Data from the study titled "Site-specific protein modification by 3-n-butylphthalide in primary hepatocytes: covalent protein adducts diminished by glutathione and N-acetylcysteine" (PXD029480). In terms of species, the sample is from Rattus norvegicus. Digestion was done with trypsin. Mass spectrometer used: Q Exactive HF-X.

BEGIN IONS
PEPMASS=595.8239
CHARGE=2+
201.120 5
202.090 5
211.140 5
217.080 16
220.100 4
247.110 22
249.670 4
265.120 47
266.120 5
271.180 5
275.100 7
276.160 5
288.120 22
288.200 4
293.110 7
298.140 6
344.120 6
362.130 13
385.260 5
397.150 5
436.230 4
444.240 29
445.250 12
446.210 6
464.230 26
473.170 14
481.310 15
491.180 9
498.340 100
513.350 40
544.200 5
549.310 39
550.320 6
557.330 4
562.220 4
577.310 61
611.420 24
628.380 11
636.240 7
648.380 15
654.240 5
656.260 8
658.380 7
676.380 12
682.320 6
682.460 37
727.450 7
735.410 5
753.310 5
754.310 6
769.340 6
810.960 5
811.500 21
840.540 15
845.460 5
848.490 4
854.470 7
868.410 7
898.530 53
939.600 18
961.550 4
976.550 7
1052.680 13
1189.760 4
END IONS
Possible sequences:
  EYSEAIPILR (confidence 99%)
Chemical formula: C54H87N13O17; Monoisotopic mass: 1189.6343 Da; Intensity explained: 39%; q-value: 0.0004; Peptide ends: one end was not made by the enzyme; Order not fixed by the main ion series: E1-Y2, P7-I8, L9-R10
Peaks accounted for:
m/z 265.120: a2
m/z 271.180: y2-17
m/z 275.100: b2-18
m/z 288.200: y2
m/z 293.110: b2
m/z 362.130: b3-18
m/z 481.310: y4-17
m/z 491.180: b4-18
m/z 498.340: y4
m/z 562.220: b5-18
m/z 611.420: y5
m/z 682.460: y6
m/z 811.500: y7
m/z 898.530: y8